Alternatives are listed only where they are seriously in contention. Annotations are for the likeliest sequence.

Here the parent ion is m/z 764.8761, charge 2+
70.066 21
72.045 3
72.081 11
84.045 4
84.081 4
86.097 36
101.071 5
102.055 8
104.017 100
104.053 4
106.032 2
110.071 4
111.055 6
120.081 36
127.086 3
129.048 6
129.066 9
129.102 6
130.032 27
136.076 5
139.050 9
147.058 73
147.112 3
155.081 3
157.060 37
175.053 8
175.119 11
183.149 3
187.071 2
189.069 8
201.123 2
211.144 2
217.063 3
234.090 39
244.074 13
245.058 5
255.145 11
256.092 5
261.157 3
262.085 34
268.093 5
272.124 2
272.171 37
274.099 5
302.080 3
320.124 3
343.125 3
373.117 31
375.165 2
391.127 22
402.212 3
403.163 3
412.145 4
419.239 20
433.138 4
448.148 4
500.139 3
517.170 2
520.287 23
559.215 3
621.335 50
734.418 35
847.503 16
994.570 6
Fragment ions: 70.07 (immonium P), 84.05 (immonium E-H2O), 86.10 (immonium L/I), 102.06 (immonium E), 120.08 (immonium F), 147.06 (a(1)), 175.12 (y(1)), 187.07 (internal EG), 234.09 (a(2)), 244.07 (b(2)-H2O), 255.15 (y(2)-NH3), 261.16 (internal FL), 262.09 (b(2)), 272.17 (y(2)), 373.12 (b(3)-H2O), 391.13 (b(3)), 402.21 (y(3)-NH3), 419.24 (y(3)), 448.15 (b(4)), 517.17 (b(5)-H2O), 520.29 (y(4)), 621.34 (y(5)), 734.42 (y(6)), 847.50 (y(7)), 994.57 (y(8))
Top hit: C(pam)SEGSFLLTTFPR (very high, 99%)
Molecular formula: C68H105N17O21S | Calculated monoisotopic mass: 1527.7392 Da | Matched intensity: 62% | Protein match: Non-POU domain-containing octamer-binding protein (NONO, Q15233) | Location: 208-220 | Organism: Homo sapiens

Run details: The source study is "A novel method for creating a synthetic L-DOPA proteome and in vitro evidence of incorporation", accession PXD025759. Material from Homo sapiens was analysed. Sample conditions: strain: SH-SY5Y; material: cell lysate tryptic digest (pooled, untreated cells); treatment: none (unconverted control digest); dose: none. The protein sample was treated with trypsin for digestion. Analysis was carried out on Q Exactive.